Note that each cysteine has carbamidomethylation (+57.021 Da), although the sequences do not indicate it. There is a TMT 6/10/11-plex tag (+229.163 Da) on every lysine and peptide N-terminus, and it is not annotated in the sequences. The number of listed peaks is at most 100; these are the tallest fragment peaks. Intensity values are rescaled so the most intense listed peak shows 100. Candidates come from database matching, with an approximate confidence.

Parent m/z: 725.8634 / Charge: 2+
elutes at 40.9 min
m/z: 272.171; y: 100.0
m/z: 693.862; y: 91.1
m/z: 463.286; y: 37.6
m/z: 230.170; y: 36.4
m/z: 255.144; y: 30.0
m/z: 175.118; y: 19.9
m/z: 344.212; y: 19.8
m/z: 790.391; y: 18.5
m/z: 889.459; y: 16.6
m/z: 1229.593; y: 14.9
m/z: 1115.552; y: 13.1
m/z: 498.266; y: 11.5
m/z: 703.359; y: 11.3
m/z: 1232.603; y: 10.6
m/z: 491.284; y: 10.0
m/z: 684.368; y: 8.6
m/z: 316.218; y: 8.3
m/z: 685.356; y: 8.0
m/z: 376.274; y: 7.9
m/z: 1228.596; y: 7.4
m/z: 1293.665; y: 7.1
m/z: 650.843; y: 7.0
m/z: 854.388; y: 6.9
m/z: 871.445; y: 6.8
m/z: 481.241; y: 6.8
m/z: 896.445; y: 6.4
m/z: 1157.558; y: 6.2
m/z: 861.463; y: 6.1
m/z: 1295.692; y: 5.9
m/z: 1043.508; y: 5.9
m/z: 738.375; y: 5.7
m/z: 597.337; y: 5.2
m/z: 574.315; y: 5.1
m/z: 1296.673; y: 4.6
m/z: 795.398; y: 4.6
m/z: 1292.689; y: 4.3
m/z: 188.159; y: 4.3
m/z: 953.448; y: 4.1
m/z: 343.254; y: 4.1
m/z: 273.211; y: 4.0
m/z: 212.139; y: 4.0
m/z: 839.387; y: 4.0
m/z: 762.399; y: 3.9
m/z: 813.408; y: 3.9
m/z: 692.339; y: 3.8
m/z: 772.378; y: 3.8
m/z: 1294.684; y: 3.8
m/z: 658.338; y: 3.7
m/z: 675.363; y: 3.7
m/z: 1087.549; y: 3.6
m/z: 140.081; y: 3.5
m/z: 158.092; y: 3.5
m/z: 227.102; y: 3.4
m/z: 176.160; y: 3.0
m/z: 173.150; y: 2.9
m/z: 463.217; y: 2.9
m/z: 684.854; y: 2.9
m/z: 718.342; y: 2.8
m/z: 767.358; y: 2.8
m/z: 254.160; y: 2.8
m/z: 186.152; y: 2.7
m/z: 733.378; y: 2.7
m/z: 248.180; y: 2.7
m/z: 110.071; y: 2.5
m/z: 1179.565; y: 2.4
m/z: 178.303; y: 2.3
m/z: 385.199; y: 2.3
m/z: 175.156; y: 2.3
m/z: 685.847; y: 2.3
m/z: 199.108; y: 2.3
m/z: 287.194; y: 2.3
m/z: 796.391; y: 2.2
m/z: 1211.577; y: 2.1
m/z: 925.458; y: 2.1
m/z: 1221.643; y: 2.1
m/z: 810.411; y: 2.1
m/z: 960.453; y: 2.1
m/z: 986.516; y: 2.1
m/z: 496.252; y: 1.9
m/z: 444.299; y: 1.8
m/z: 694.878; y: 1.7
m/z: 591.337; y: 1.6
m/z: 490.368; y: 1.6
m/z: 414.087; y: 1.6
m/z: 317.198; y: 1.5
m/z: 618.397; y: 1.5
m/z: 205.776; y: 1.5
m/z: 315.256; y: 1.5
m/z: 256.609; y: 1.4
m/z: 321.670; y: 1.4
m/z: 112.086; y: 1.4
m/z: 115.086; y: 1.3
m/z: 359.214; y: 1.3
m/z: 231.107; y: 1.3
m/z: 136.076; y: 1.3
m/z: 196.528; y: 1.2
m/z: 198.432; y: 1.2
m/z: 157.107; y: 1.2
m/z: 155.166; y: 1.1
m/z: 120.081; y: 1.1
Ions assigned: y1 175.12 | y2 272.17 | y4 498.27 | y5 597.34 | y6 684.37 | y7 813.41 | y8 960.45 | b1 344.21 | b2 491.28 | b4 767.36 | b5 854.39 | b6 953.45 | b8 1179.57 | y1-H2O 157.11 | y1-NH3 158.09 | y2-H2O 254.16 | y2-NH3 255.14 | y4-NH3 481.24 | y7-H2O 795.40 | y7-NH3 796.39 | y8-CH4SO 896.45 | y9-CH4SO 1043.51 | b3-CH4SO 574.32 | b4-CH4SO 703.36 | b5-CH4SO 790.39 | b6-CH4SO 889.46 | b7-CH4SO 986.52 | b8-CH4SO 1115.55 | a1 316.22 | a2 463.29 | a6 925.46 | parent-CH4SO++ 693.86 | imm. R-NH3 112.09 | imm. F 120.08 | tag ion 230.17
Candidates: {"NFM[Oxidation]ESVPEPR": 0.99}
Share of listed intensity explained: 69%

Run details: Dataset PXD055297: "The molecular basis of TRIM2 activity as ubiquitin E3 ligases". Species in the dataset: Homo sapiens and Mus musculus. Experimental condition: method: TMT isobaric labelling, high pH reversed-phase fractionation, nanoLC-MS/MS DDA; fraction: fraction 10. Protease: trypsin. Fragmentation = HCD.